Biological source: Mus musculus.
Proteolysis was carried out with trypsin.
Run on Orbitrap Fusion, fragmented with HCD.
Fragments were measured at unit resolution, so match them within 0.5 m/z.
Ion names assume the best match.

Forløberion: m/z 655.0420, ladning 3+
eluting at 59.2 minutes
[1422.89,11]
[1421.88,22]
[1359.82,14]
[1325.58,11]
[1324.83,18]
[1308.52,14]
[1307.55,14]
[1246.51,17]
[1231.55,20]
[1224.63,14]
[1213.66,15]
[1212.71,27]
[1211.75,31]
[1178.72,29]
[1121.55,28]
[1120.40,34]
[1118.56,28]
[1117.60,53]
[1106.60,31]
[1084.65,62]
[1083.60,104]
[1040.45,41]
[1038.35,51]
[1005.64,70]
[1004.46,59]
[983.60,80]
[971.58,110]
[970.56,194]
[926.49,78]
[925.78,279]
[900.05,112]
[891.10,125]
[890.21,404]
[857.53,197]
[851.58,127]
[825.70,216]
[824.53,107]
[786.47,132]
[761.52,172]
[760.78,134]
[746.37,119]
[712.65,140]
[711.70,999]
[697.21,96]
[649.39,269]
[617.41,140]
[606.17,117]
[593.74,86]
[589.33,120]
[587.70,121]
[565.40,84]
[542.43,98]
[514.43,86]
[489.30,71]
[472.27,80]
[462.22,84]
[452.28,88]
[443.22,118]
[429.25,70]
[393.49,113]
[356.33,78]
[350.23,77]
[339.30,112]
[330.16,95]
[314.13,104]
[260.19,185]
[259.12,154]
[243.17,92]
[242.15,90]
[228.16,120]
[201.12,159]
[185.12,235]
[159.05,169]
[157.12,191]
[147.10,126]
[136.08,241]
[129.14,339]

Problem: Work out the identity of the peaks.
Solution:
y6 649.39
y7 786.47
y8 857.53
y8²⁺ 429.25
y9 970.56
y10 1083.60
y11 1211.75
y12 1324.83
y13 1421.88
y13²⁺ 711.70
y15²⁺ 825.70
y16²⁺ 890.21
y16³⁺ 593.74
y17²⁺ 925.78
y17³⁺ 617.41
b2 185.12
b3 314.13
b4 443.22
b10 1106.60
b11²⁺ 589.33
y1-H2O or a2 157.12
y10²⁺ or b5 542.43
y9 iso1 971.58
y10 iso1 1084.65
y11 iso1 1212.71
y13 iso1 1422.89

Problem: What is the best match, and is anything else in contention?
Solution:
* LAEEVPLKILAHNGFVGR (prob. 99%)

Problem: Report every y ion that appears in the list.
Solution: y6, y7, y8, y9, y10, y11, y12, y13, y15, y16 and y17.

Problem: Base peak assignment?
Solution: The peak at m/z 711.70 comes from y13²⁺, that is, the last 13 residues (PLKILAHNGFVGR), charge 2+.

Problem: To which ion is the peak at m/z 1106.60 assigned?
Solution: The peak at m/z 1106.60 comes from b10, that is, the first 10 residues (LAEEVPLKIL), charge 1+.